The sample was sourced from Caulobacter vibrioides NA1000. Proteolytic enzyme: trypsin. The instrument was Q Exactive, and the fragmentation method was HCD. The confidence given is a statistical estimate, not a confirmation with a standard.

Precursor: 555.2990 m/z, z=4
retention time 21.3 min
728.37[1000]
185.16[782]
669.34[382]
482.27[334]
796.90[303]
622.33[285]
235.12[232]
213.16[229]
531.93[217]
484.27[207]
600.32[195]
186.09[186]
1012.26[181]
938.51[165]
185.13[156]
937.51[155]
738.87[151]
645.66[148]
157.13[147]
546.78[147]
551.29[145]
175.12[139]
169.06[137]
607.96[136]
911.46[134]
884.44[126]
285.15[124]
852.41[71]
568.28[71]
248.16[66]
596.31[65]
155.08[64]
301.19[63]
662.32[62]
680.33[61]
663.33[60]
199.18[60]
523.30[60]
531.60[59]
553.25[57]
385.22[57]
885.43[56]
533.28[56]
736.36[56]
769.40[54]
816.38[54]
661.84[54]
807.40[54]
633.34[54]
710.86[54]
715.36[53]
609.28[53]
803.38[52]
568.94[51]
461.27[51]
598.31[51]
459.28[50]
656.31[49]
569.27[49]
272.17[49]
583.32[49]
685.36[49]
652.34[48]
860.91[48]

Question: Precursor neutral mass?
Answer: It comes to 2217.167 Da, via (m/z − 1.00728) × 4.

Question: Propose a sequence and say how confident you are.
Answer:
* VIALTQHPDFEPTNPNRLR	high

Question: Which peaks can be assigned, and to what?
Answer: y1+ = 175.12 | y6++ = 385.22 | y8++ = 484.27 | y10++ = 622.33 | y12++ = 728.37 | y13++ = 796.90 | y13+++ = 531.60 | y14++ = 860.91 | y15++ = 911.46 | y15+++ = 607.96 | y16+++ = 645.66 | y17+++ = 669.34 | b2+ = 213.16 | y14-NH3++ = 852.41 | a2+ = 185.16 | int IA-CO = 157.13 | int IA = 185.13 | int HP = 235.12

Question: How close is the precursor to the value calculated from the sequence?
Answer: The calculated m/z is 555.2986, so the error is +0.7 ppm.